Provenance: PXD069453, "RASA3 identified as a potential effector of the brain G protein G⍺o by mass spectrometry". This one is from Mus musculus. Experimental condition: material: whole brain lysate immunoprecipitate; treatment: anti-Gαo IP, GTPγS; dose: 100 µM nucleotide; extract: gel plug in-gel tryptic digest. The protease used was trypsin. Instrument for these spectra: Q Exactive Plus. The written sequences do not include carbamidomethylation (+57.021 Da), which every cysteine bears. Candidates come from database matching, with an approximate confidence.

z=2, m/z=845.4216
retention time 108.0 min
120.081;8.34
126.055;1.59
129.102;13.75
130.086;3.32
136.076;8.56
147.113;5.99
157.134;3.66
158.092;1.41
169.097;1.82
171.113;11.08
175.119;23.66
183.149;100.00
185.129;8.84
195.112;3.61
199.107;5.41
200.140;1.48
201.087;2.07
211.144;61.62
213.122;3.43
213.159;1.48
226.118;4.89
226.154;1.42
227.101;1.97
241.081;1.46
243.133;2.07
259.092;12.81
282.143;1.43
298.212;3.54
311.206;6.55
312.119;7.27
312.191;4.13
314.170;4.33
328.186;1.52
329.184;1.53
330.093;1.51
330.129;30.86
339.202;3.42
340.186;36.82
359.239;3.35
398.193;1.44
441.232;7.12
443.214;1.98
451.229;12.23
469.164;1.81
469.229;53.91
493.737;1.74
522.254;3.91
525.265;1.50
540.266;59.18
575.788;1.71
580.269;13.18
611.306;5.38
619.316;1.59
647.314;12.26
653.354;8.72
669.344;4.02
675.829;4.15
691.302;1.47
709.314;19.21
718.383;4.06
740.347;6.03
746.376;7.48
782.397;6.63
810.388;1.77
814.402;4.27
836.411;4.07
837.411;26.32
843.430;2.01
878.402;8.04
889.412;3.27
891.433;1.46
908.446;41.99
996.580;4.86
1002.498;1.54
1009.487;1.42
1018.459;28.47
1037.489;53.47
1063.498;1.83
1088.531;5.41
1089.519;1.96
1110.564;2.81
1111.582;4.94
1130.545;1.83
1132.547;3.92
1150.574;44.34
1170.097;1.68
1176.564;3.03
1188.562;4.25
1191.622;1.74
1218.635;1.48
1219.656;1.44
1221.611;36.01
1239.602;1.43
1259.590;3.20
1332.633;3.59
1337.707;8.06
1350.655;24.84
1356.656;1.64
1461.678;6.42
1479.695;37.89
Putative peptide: [+26.0157]-ALEEALEAKEEFER (confidence 0.85)
PTMs: an acetaldehyde adduct on the N-terminus
Calculated monoisotopic mass: 1688.8257 Da
Share of listed intensity explained: 78%
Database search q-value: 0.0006
From protein: Myosin-10 (Myh10, Q61879)
Precursor neutral mass: 1688.829 Da
Residues the ladder does not order: A1-L2, F12-E13
Explained peaks: 175.119 = y_1 | 451.229 = y_3 | 580.269 = y_4 | 709.314 = y_5 | 837.411 = y_6 | 908.446 = y_7 | 1037.489 = y_8 | 1150.574 = y_9 | 575.788 = y_9(2+) | 1221.611 = y_10 | 611.306 = y_10(2+) | 1350.655 = y_11 | 675.829 = y_11(2+) | 1479.695 = y_12 | 740.347 = y_12(2+) | 211.144 = b_2 | 340.186 = b_3 | 469.229 = b_4 | 540.266 = b_5 | 653.354 = b_6 | 782.397 = b_7 | 1110.564 = b_10 | 1239.602 = b_11 | 158.092 = y_1-NH3 | 691.302 = y_5-H2O | 1332.633 = y_11-H2O | 1461.678 = y_12-H2O | 522.254 = b_5-H2O | 183.149 = a_2 | 312.191 = a_3 | 441.232 = a_4 | 836.411 = precursor-H2O(2+) | 157.134 = internal AL-CO | 185.129 = internal AL | 200.140 = internal AK | 201.087 = internal EA | 241.081 = internal EE-H2O | 243.133 = internal LE | 259.092 = internal EE | 312.119 = internal EEA-H2O | 314.170 = internal EAL | 329.184 = internal EAK | 330.129 = internal EEA | 443.214 = internal LEEA | 120.081 = imm(F)